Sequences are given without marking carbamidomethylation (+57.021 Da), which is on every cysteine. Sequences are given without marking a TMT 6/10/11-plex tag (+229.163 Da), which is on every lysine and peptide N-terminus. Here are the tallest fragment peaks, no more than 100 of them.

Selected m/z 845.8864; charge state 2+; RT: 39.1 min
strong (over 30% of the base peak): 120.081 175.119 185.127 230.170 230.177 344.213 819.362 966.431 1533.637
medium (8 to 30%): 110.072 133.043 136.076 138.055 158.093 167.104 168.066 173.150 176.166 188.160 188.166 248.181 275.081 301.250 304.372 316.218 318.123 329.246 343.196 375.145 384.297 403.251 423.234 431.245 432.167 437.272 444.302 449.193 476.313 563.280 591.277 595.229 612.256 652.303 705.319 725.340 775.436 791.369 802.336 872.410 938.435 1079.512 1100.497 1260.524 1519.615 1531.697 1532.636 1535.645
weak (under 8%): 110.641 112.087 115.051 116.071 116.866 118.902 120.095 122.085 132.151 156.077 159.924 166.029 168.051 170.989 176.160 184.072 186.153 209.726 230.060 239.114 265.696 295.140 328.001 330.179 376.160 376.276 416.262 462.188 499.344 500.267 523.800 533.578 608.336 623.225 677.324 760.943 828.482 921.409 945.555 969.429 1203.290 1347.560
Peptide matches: {"NSCNNFIYGGCR": "99%"}
Calculated monoisotopic mass: 1689.7554 Da | Share of listed intensity explained: 46% | Cleavages seen: 9 of 11 | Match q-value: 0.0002 | Taxon: Homo sapiens | Precursor neutral mass: 1689.758 Da | Residues whose order the peaks leave open: G9-C11
Interpreted peaks:
- y1 +R, 175.119
- y4 +GGC, 449.193
- y5 +Y, 612.256
- y6 +I, 725.340
- y7 +F, 872.410
- y9 +NN, 1100.497
- y10 +C, 1260.524
- y11 +S, 1347.560
- b1 +N, 344.213
- b2 +S, 431.245
- b3 +C, 591.277
- b4 +N, 705.319
- b5 +N, 819.362
- b6 +F, 966.431
- b7 +I, 1079.512
- y1-NH3, 158.093
- y2-NH3, 318.123
- y3-NH3, 375.145
- y4-NH3, 432.167
- y5-NH3, 595.229
- y8-NH3, 969.429
- b5-NH3, 802.336
- a1, 316.218
- a2, 403.251
- a3, 563.280
- a4, 677.324
- a5, 791.369
- a6, 938.435
- internal GGC, 275.081
- internal NNF, 376.160
- imm R-NH3, 112.087
- imm F, 120.081
- imm C(cam), 133.043
- imm Y, 136.076
- whole tag, 230.170

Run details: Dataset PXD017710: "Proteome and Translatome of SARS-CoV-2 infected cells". In terms of species, the sample is from Homo sapiens. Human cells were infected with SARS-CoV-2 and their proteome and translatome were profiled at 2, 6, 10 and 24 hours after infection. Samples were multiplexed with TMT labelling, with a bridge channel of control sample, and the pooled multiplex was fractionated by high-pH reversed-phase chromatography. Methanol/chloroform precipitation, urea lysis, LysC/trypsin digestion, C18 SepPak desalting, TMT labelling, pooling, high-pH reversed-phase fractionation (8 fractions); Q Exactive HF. The sample: run type: fraction series; material: cells; fraction: 4. The proteins had been digested by trypsin. Instrument and fragmentation method: Q Exactive HF, HCD.